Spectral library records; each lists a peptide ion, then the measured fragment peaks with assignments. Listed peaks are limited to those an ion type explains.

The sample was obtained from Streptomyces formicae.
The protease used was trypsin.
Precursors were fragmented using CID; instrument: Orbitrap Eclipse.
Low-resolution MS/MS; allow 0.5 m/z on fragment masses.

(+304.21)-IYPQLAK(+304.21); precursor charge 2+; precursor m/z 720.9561
    390.4[5] "a(1)"
    418.3[57] "b(1)"
    451.3[23] "y(1)"
    512.3[9] "y(6)^2"
    522.4[17] "y(2)"
    581.4[84] "b(2)"
    582.2[4] "b(2) 13C"
    635.4[13] "y(3)"
    678.5[4] "b(3)"
    711.9[7] "precursor-H2O^2"
    806.5[7] "b(4)"
    860.5[100] "y(5)"
    861.5[12] "y(5) 13C"
    919.6[10] "b(5)"
    990.7[22] "b(6)"
    991.7[3] "b(6) 13C"
    1023.6[74] "y(6)"
    1024.6[16] "y(6) 13C"
Probability: 99%

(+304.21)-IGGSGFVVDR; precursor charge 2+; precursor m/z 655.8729
    273.1[5] "y(2)-NH3"
    372.2[5] "y(3)-NH3"
    390.3[11] "a(1)"
    418.3[38] "b(1)"
    475.3[7] "b(2)"
    532.4[2] "b(3)"
    619.3[2] "b(4)"
    646.9[21] "precursor-H2O^2"
    676.3[5] "b(5)"
    779.4[3] "y(7)"
    823.5[20] "b(6)"
    836.4[7] "y(8)"
    893.5[71] "y(9)"
    894.5[9] "y(9) 13C"
    922.5[22] "b(7)"
    923.4[2] "b(7) 13C"
    1021.5[15] "b(8)"
    1136.6[100] "b(9)"
    1137.7[11] "b(9) 13C"
Probability: 99%